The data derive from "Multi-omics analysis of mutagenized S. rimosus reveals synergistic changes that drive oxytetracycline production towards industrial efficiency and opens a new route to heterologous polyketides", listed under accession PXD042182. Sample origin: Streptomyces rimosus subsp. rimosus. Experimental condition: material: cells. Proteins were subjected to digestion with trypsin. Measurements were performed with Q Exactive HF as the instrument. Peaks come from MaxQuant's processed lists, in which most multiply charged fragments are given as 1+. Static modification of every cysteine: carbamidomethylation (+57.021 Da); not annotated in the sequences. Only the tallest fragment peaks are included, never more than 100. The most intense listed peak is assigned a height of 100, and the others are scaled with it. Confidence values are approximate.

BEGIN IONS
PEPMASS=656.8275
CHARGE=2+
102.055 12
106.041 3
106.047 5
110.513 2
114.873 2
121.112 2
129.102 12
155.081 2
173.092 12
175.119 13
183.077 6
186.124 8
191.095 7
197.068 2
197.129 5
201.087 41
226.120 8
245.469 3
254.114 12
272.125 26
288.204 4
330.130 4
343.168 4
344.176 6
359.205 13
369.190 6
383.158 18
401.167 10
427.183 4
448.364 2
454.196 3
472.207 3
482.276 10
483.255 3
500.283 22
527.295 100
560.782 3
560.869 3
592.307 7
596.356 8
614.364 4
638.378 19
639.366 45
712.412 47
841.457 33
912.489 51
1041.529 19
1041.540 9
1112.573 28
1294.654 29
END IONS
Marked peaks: y1 at 175.119; y3 at 359.205; y5 at 527.295; y7 at 712.412; y8 at 841.457; y9 at 912.489; y10 at 1041.529; y11 at 1112.573; y12(2+) at 592.307; b2 at 201.087; b3 at 272.125; b4 at 401.167; b5 at 472.207; b2-H2O at 183.077; b3-H2O at 254.114; b4-H2O at 383.158; b5-H2O at 454.196; a1 at 102.055; a2 at 173.092; internal GK at 186.124; internal EAE at 330.130
Top candidate: EAAEAEGKPAPSR, probability 99%
Mods: none
Mass error: -1.1 ppm
Matched intensity: 67%
Bonds covered: 9 of 12
Species: Streptomyces rimosus
Neutral mass: 1311.640 Da